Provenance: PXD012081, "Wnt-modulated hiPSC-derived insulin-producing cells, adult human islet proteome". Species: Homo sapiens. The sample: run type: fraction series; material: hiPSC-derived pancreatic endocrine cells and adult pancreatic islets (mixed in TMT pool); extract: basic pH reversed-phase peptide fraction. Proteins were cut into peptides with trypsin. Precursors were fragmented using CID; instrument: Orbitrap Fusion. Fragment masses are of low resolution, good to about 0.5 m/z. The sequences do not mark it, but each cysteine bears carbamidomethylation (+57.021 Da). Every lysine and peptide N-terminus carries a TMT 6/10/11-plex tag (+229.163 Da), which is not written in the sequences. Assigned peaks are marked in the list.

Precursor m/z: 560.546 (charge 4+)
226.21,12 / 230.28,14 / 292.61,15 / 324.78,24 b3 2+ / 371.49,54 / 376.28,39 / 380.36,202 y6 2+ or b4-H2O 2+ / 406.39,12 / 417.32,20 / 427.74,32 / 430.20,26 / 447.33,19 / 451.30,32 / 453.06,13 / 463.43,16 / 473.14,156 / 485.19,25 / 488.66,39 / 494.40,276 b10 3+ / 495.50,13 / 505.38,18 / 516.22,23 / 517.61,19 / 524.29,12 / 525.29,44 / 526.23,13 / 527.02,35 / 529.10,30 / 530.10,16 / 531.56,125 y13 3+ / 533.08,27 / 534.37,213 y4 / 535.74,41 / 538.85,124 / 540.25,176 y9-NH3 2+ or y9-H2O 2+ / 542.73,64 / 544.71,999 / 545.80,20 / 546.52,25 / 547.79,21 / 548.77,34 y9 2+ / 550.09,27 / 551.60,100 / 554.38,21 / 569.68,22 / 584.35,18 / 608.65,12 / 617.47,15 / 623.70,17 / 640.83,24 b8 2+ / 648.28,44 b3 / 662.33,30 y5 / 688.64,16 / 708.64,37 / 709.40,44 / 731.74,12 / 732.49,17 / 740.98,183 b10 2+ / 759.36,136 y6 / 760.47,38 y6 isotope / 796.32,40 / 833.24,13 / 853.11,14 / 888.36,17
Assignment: RM[Oxidation]DERPIHAEPQYPVR, 0.99
PTMs: oxidation on M2
Bond coverage: 6 of 15
Order not shown by the fragments: R1-D3, E4-I7, A9-E10, Y13-R16